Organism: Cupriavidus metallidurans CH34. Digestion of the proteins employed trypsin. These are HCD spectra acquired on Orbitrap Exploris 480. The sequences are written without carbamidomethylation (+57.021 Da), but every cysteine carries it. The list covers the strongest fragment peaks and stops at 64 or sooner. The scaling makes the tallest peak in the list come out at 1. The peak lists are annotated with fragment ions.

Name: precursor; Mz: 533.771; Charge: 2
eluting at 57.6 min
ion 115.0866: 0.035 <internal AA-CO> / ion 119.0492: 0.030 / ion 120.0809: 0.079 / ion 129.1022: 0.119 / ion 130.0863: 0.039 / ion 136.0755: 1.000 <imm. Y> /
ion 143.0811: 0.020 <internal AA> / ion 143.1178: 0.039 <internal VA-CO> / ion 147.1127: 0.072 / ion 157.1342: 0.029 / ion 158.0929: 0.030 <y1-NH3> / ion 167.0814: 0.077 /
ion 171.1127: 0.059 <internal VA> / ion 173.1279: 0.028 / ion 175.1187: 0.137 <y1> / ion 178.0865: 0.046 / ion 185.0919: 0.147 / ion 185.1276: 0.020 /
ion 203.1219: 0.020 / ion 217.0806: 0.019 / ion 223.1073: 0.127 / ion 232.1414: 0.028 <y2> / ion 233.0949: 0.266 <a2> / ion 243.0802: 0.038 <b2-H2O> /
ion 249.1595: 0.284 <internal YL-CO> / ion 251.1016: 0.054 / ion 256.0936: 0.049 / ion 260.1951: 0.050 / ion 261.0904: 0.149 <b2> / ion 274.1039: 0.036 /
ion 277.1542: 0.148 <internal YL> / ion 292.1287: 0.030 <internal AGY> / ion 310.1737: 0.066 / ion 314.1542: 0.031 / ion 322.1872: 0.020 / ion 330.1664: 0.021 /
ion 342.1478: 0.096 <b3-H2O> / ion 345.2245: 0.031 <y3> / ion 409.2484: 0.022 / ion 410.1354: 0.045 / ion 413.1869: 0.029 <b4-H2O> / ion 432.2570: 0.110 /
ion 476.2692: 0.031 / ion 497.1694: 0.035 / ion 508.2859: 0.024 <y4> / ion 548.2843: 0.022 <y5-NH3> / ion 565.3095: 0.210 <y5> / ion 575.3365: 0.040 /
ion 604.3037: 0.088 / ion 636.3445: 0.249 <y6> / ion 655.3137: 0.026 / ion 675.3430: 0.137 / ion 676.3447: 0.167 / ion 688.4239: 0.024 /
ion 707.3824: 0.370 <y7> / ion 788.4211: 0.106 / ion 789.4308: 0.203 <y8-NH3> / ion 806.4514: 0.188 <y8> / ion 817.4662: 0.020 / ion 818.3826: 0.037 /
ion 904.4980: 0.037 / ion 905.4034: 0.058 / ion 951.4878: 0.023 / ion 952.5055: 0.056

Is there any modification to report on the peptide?
No, none.

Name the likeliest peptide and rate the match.
EMVAAGYLGR
Chance of being right: 99%
Lower-ranked matches: none close
Probable second peptide in the scan: YSELVSEIK, 2+, precursor 534.28. Ions: y1 147.11, b2 251.10, y2 260.20, y4 476.27, y5 575.34, y6 688.42, y7 817.47, y8 904.50